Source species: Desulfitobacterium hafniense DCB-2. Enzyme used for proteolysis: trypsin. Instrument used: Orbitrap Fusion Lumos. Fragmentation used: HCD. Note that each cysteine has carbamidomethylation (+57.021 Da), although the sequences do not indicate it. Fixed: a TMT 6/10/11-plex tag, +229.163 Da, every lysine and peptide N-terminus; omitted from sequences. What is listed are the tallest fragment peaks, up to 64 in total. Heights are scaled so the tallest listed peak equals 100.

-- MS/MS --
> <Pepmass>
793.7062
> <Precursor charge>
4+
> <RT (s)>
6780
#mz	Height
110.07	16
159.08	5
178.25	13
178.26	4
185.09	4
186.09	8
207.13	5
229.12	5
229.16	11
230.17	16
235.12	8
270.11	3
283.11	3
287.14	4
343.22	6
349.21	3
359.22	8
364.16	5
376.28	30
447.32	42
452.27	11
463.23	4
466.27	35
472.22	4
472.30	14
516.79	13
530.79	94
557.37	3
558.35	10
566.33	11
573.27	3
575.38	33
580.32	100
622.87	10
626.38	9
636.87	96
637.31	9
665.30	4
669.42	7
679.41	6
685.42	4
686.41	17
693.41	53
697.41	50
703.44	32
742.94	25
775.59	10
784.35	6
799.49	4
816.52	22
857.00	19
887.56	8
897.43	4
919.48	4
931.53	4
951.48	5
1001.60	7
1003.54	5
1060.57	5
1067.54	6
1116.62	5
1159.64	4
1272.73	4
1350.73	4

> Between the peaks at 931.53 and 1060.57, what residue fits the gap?
A gap of 129.04 fits glutamate (E), residue mass 129.04.

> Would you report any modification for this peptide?
The answer is no.

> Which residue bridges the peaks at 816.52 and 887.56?
The step is 71.04; alanine (A) has residue mass 71.04 and matches it.

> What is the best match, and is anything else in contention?
EIPGAPHEVLLVLDATTGQNALQQAK, near certain

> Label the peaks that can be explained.
110.07,imm H
159.08,int(TG)
186.09,int(GQ)
207.13,int(PH-28)
229.12,int(EV)
230.17,cleaved tag
235.12,int(PH)
287.14,int(TGQ)
359.22,b1
364.16,int(PHE)
376.28,y1
447.32,y2
463.23,int(PHEV)
466.27,b7^2+
472.30,b2
530.79,b8^2+
557.37,y3-18
558.35,y3-17
575.38,y3
580.32,b9^2+
626.38,b4
636.87,b10^2+
669.42,a5
685.42,y4-18
686.41,y4-17
693.41,b11^2+
697.41,b5
703.44,y4
742.94,b12^2+
799.49,b13^2+
816.52,y5
857.00,b14^2+
887.56,y6
931.53,b7
1001.60,y7
1060.57,b8
1159.64,b9
1272.73,b10

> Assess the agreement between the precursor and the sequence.
Error +7.9 ppm vs. calculated m/z 793.6999.

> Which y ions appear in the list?
y1, y2, y3, y4, y5, y6 and y7.

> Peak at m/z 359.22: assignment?
The peak at m/z 359.22 comes from b1, that is, the first residue (E), charge 1+.

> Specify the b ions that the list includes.
b1, b2, b4, b5, b7, b8, b9, b10, b11, b12, b13 and b14.